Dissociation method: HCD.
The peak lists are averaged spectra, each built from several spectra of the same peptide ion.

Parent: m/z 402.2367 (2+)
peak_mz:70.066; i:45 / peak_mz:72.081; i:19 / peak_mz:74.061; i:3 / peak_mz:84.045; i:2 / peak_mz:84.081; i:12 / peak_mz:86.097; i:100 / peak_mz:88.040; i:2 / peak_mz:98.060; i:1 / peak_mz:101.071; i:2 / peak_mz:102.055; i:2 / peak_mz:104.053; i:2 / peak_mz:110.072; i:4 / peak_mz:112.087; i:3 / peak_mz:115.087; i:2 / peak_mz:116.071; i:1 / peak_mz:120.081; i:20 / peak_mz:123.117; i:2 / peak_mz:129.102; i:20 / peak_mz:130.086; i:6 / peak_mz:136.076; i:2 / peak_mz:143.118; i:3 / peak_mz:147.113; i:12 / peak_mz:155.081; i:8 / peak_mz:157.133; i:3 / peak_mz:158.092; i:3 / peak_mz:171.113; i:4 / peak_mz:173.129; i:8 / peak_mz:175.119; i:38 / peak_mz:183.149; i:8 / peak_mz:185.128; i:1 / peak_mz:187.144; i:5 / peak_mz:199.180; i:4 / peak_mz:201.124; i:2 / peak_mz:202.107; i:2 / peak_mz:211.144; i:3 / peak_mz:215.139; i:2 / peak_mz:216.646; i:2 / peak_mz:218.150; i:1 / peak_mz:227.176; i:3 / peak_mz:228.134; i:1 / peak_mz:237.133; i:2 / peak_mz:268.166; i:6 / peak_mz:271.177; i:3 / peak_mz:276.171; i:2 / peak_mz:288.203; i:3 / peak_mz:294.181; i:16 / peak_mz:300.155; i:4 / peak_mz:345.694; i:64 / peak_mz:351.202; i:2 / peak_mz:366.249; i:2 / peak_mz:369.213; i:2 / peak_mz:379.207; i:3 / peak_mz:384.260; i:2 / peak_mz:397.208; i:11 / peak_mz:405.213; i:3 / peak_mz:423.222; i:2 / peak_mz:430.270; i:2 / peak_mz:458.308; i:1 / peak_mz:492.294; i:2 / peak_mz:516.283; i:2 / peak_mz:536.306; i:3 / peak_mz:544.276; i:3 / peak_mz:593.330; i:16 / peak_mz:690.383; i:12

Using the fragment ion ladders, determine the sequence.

With a charge of 2+, the precursor at m/z 402.2367 amounts to 802.459 Da as a neutral molecule.

y ions: C-terminus first, starting mass water plus a proton (19.018):
y1 147.113: +128.095 = K
y2 294.181: +147.068 = F
y3 423.222: +129.041 = E
y4 536.306: +113.084 = L/I
y5 593.330: +57.024 = G
y6 690.383: +97.053 = P
Intact peptide (MH+) less the final y ion: 113.08 = L/I

b ladder, starting at 1.007 for a proton, read from the N-terminus:
b2 211.144: +210.137 = maybe L/I + P; order not shown
b3 268.166: +57.022 = G

Matched to LPGLEFK, 802.459 Da calc. Caveat: nothing in these steps tells L from I.

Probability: 0.99
Explained peaks:
P immonium: 70.07
E-H2O immonium: 84.05
K-NH3 immonium: 84.08
L/I immonium: 86.10
E immonium: 102.06
F immonium: 120.08
y1-H2O: 129.10
y1-NH3: 130.09
int GL-CO: 143.12
y1: 147.11
int PG: 155.08
int GL: 171.11
a2: 183.15
b2: 211.14
b3: 268.17
y2-H2O: 276.17
y2: 294.18
int GLE: 300.16
y6^2: 345.69
int PGLE: 397.21
y3-H2O: 405.21
y3: 423.22
y4: 536.31
int PGLEF: 544.28
y5: 593.33
y6: 690.38